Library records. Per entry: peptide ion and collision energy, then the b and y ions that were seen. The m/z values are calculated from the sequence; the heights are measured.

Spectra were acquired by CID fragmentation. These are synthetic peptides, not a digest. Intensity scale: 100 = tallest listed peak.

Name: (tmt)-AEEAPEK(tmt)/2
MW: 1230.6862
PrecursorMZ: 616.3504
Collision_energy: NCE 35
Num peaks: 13
301.207 22 b1
376.276 65 y1
401.729 9 y5++
430.250 49 b2
466.250 2 y6++
505.318 13 y2
559.292 100 b3
630.330 43 b4
673.408 80 y4
727.382 11 b5
802.451 26 y5
856.425 48 b6
931.493 16 y6

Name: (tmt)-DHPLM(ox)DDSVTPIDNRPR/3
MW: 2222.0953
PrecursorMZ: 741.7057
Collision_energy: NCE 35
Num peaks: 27
272.172 67 y2
345.197 17 b1
434.243 17 y7++
477.731 8 b6++
482.256 25 b2
535.245 8 b7++
542.316 25 y4
577.817 100 y10++
578.761 42 b8++
635.331 42 y11++
657.343 17 y5
678.819 8 b10++
692.393 17 b4
692.844 8 y12++
727.345 17 b11++
770.427 42 y6
839.428 17 b5
841.401 17 b13++
867.480 17 y7
871.431 8 y15++
939.960 25 y16++
954.455 17 b6
968.527 8 y8
976.473 8 b15++
1024.999 8 b16++
1069.482 25 b7
1681.794 8 b13

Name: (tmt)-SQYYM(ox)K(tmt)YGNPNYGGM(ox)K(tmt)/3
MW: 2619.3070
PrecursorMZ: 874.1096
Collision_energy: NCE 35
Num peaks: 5
719.876 17 b7++
805.408 100 b9++
910.956 17 b11++
992.487 17 b12++
1011.513 33 y7

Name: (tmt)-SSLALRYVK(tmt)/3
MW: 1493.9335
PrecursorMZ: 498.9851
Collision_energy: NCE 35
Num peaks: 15
317.202 5 b1
376.276 100 y1
397.758 9 y4++
404.234 14 b2
429.274 100 b6++
454.300 5 y5++
475.344 59 y2
510.806 23 b7++
517.318 36 b3
546.361 18 y7++
560.340 32 b8++
588.355 91 b4
589.877 41 y8++
638.407 95 y3
701.440 27 b5

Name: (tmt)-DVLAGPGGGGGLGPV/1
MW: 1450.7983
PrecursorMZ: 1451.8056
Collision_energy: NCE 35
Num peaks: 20
444.266 11 b2
556.309 2 y7
557.350 31 b3
613.330 1 y8
628.387 41 b4
685.408 33 b5
767.405 28 y10
782.461 4 b6
824.426 39 y11
839.482 16 b7
895.463 14 y12
896.504 23 b8
953.525 23 b9
1008.547 6 y13
1010.547 24 b10
1067.568 62 b11
1107.616 3 y14
1180.652 100 b12
1237.674 80 b13
1334.727 6 b14

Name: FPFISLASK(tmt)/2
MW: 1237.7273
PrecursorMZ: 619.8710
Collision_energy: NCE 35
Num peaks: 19
245.128 10 b2
324.218 2 y4++
376.276 46 y1
392.197 25 b3
424.276 1 y6++
463.308 69 y2
497.810 1 y7++
505.281 33 b4
534.345 93 y3
546.337 15 y8++
592.313 24 b5
647.429 32 y4
705.397 24 b6
734.461 100 y5
776.434 24 b7
847.545 20 y6
863.466 11 b8
994.613 14 y7
1091.666 1 y8

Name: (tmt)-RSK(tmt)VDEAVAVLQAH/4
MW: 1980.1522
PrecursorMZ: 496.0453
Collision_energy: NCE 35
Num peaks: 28
156.077 8 y1
227.114 4 y2
348.890 100 b5+++
355.172 2 y3
391.905 12 b6+++
415.784 12 b3++
448.606 23 b8+++
468.257 9 y4
469.259 3 y9++
472.285 43 b9+++
505.308 34 b10+++
522.832 9 b5++
543.003 24 b11+++
567.325 5 y5
576.306 9 y11++
585.689 80 b12+++
587.353 3 b6++
609.368 42 b13+++
622.872 5 b7++
638.362 7 y6
672.406 14 b8++
707.925 28 b9++
737.430 2 y7
757.459 33 b10++
808.468 2 y8
814.001 16 b11++
878.030 7 b12++
937.510 7 y9

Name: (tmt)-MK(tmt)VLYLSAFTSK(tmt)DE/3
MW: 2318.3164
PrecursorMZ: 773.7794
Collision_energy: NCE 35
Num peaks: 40
263.087 1 y2
359.738 9 b2++
361.211 3 b1
404.716 3 y5++
409.272 20 b3++
465.814 49 b4++
478.250 1 y6++
513.769 1 y7++
547.346 100 b5++
557.285 4 y8++
603.888 89 b6++
613.827 4 y9++
620.345 22 y3
647.404 90 b7++
682.922 75 b8++
695.359 9 y10++
707.377 72 y4
718.469 20 b2
751.901 19 y11++
756.457 48 b9++
801.435 4 y12++
806.980 44 b10++
808.425 70 y5
817.537 6 b3
850.497 10 b11++
930.621 14 b4
955.493 53 y6
980.064 10 y13++
1026.531 27 y7
1029.125 6 b12++
1086.639 4 b13++
1093.684 14 b5
1113.562 35 y8
1206.768 5 b6
1226.647 13 y9
1293.801 3 b7
1364.838 3 b8
1389.710 14 y10
1502.794 3 y11
1511.906 3 b9